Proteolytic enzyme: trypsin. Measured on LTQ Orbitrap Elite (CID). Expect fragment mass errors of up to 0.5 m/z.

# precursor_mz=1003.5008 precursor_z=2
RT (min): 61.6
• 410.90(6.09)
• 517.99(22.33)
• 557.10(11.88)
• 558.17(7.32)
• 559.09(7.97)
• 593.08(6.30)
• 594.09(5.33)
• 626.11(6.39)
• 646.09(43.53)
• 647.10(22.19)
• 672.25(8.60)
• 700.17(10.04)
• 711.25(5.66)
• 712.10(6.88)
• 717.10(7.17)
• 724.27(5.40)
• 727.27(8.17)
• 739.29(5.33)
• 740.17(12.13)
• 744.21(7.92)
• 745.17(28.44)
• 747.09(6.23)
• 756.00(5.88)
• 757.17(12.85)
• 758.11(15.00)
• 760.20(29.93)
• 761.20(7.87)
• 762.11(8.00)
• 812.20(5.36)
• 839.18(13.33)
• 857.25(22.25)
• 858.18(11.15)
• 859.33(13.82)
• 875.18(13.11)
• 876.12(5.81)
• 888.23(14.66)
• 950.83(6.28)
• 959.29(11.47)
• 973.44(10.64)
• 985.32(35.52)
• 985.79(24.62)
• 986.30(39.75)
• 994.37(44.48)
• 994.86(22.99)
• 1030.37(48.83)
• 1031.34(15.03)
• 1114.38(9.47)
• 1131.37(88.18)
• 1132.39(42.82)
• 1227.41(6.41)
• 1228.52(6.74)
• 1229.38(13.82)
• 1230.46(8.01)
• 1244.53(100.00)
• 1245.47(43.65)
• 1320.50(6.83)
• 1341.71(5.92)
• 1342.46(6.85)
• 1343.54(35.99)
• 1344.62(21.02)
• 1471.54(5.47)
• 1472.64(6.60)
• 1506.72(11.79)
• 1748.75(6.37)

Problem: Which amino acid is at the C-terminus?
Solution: That is arginine (R).

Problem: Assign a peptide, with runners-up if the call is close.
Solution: QEGANYVITGNVLEGQTGR
ID confidence: confident

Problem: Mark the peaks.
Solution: 1244.53 (y12), 1131.37 (y11), 1030.37 (y10), 994.37 (prec-H2O++), 1245.47 (y12 iso1), 646.09 (b6-NH3), 1132.39 (y11 iso1), 1343.54 (y13), 760.20 (y7), 745.17 (b7-NH3), 517.99 (y5), 857.25 (b8-H2O), 647.10 (y6), 1344.62 (y13 iso1), 1031.34 (y10 iso1), 859.33 (y8), 1229.38 (b12-NH3), 875.18 (b8), 557.10 (y11-H2O++), 1506.72 (y14), 959.29 (b9-NH3), 973.44 (y9), 1114.38 (y11-NH3), 672.25 (y13++), 1230.46 (b12-NH3 iso1), 762.11 (b7), 744.21 (b7-H2O), 761.20 (y7 iso1), 1342.46 (b13-NH3), 1228.52 (b12-H2O), 1227.41 (y12-NH3), 1748.75 (y17), 876.12 (b8 iso1), 1471.54 (b14-NH3)